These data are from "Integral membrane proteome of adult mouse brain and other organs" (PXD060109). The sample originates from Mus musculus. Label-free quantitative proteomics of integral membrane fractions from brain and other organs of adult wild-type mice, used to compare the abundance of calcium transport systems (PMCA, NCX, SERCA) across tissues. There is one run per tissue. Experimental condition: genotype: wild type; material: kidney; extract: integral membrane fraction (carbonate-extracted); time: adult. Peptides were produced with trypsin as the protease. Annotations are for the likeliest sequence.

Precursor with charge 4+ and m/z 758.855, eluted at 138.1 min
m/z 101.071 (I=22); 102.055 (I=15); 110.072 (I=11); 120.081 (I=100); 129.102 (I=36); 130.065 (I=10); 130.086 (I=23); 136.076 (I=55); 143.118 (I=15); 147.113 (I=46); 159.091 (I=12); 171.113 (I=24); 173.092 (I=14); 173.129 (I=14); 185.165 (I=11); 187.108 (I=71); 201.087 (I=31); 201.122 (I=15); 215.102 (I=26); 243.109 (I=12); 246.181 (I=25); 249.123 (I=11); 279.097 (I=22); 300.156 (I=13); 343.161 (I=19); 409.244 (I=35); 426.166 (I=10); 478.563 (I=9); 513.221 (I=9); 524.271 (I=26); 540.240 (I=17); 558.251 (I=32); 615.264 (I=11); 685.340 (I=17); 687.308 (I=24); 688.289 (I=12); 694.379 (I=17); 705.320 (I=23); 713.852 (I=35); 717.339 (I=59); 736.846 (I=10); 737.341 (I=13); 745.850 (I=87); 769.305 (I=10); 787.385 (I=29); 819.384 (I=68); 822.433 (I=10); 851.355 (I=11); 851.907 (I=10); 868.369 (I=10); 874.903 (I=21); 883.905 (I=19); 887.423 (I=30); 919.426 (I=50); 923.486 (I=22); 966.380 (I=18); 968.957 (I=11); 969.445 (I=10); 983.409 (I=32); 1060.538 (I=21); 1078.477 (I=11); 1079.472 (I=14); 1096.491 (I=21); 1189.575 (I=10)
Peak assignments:
101.071 imm Q
102.055 imm E
110.072 imm H
120.081 imm F
129.102 y1-H2O
130.086 y1-NH3
136.076 imm Y
143.118 internal-VA-CO
147.113 y1
171.113 internal-VA
173.092 internal-AE-CO
187.108 a2
201.087 internal-AE
215.102 b2
243.109 internal-QN
246.181 y2
249.123 internal-TF
279.097 internal-YD
300.156 internal-VAE
343.161 b3
409.244 y3
426.166 internal-FYD
478.563 y12^3+
524.271 y4
540.240 b5-H2O
558.251 b5
685.340 y12-CH4SO^2+
687.308 b6-H2O
688.289 b6-NH3
694.379 y6
705.320 b6
713.852 y13-CH4SO^2+
717.339 y12^2+
736.846 y13-H2O^2+
737.341 y13-NH3^2+
745.850 y13^2+
787.385 y14-CH4SO^2+
819.384 y14^2+
822.433 y7
851.355 b7-NH3
851.907 y15-CH4SO^2+
874.903 y15-H2O^2+
883.905 y15^2+
887.423 y16-CH4SO^2+
919.426 y16^2+
923.486 y8
966.380 b8-NH3
968.957 y17^2+
983.409 b8
1060.538 y9
1078.477 b9-H2O
1079.472 b9-NH3
1096.491 b9
1189.575 y10
Proposed peptide: DVQNTFYDIVAEFGPM(ox)EHTQAVDYVK, probability 0.99
Modified residues: oxidation on M16; Elemental formula: C136H198N32O45S; Monoisotopic mass: 3031.3910 Da; Share of listed intensity explained: 93%; Cleavages seen: 20 of 25; Protein: NADPH--cytochrome P450 reductase (Por, P37040); Location: 639-664; Measured neutral mass: 3031.391 Da